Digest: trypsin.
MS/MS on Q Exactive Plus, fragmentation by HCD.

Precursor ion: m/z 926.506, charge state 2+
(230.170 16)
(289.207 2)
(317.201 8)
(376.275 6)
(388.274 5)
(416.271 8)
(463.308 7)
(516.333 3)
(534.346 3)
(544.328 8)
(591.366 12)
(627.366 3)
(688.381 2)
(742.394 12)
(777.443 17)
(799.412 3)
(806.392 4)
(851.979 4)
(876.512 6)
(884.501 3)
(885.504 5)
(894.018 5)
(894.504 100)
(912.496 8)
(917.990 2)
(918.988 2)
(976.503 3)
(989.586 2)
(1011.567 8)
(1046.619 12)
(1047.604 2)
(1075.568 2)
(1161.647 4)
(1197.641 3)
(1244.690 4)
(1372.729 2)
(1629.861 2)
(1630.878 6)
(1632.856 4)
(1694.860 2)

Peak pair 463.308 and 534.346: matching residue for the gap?
They sit 71.038 apart, and that matches alanine (A) (residue mass 71.037).

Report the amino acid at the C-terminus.
Lysine, K.

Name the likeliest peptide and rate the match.
[+229.1629]-SVQM[+15.9949]DGLVWGASK[+229.1629]
Match probability: 99%
Next best: none close

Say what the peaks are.
894.504: precursor-CH4SO++
777.443: y5
230.170: intact tag
1046.619: y8
742.394: b5-CH4SO
591.366: y4
1011.567: b8-CH4SO
416.271: b2
912.496: b7-CH4SO
317.201: b1
544.328: b3
463.308: y2
876.512: y6
376.275: y1
388.274: a2
1244.690: y10-CH4SO
806.392: b5
1161.647: y9
799.412: b6-CH4SO
516.333: a3
534.346: y3
976.503: b7
1197.641: b9-CH4SO
627.366: b4-CH4SO
1075.568: b8
289.207: a1
917.990: precursor-NH3++
989.586: y7

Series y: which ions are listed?
y1, y2, y3, y4, y5, y6, y7, y8 and y9.

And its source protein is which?
Elongation factor 1-delta (EEF1D, A0A8V0Y744), residues 685 to 697.